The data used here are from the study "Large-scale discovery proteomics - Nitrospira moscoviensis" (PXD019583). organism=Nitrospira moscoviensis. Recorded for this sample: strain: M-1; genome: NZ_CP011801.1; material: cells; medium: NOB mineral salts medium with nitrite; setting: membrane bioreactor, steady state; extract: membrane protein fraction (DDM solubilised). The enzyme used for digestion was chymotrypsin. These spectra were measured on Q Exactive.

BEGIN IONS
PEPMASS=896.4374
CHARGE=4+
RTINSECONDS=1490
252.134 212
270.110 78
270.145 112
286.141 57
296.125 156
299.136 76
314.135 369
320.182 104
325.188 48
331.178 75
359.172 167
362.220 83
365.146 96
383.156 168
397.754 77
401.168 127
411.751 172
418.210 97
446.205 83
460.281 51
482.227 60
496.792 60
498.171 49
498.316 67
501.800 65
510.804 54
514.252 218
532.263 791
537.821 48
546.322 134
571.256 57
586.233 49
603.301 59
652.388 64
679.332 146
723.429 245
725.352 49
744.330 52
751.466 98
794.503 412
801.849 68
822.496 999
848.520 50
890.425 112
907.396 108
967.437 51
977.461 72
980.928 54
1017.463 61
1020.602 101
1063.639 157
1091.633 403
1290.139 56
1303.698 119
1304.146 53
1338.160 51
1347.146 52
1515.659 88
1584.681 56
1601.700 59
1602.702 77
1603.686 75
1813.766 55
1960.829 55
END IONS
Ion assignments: y3 = 320.18, y5 = 532.26, y6 = 679.33, y8 = 890.43, y9 = 977.46, b5 = 498.32, b7 = 652.39, b8 = 723.43, b8²⁺ = 362.22, b9 = 822.50, b9²⁺ = 411.75, b10²⁺ = 460.28, b11 = 1020.60, b11²⁺ = 510.80, b12 = 1091.63, b12²⁺ = 546.32, b14 = 1303.70, b29²⁺ = 1347.15, y5-H2O = 514.25, b11-H2O²⁺ = 501.80, b29-H2O²⁺ = 1338.16, a9 = 794.50, a12 = 1063.64, internal PTA-H2O = 252.13, internal PDG = 270.11, internal PTA = 270.15, internal PDT-H2O = 296.13, internal SPN = 299.14, internal PDT = 314.14, internal PGAV = 325.19, internal PNF = 359.17, internal PDTS = 401.17, internal SPNF = 446.21, internal PTAPD = 482.23, internal PNFPD = 571.26, internal PDGMNA = 586.23
Candidates:
1. AKRAAPGAVPTAPDGMNASGSEGREAGVSPNFPDTSL (prob. 90%)
Mods: none; Calculated monoisotopic mass: 3581.7169 Da; Error: +1.0 ppm; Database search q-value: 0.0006; Protein match: Peptidoglycan-associated protein (pal, A0A0K2GHI3); Position in protein: 43-79; Organism: Nitrospira moscoviensis; Neutral mass: 3581.720 Da